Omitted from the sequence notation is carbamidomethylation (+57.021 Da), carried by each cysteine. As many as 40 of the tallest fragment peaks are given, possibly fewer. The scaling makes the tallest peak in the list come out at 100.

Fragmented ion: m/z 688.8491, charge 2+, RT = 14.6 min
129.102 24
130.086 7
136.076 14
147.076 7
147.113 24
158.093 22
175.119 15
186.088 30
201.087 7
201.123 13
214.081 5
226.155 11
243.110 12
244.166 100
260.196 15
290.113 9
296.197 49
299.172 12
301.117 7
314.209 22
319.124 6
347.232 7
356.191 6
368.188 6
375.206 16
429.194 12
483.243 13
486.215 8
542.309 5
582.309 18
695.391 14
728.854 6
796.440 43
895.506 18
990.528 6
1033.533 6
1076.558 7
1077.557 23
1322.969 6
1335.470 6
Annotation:
| m/z | ion |
|---|---|
| 296.197 | internal VTI-H2O |
| 796.440 | y7 |
| 314.209 | internal VTI |
| 158.093 | y1-NH3 |
| 582.309 | y5 |
| 895.506 | y8 |
| 175.119 | y1 |
| 695.391 | y6 |
| 136.076 | immonium Y |
| 483.243 | y4 |
| 147.076 | a2 |
| 301.117 | b4-H2O |
| 319.124 | b4 |
| 214.081 | b3-H2O |
Hits:
#1 SSGSYVTIVGHNR [99%]
Modifications: none; Chemical formula: C58H93N19O20; Protein match: Large ribosomal subunit protein uL2 C-terminal domain-containing protein (H312_00732, A0A059F3H0); Location: 121-133; Stretches of unproven order: S1-S4, G10-N12

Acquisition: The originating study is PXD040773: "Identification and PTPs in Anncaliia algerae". Derived from Anncaliia algerae. Sample conditions: material: purified polar tubes from germinated spores; extract: 2.5% SDS extract. The protease here was trypsin. The spectra come from Q Exactive HF, and fragmentation was by HCD.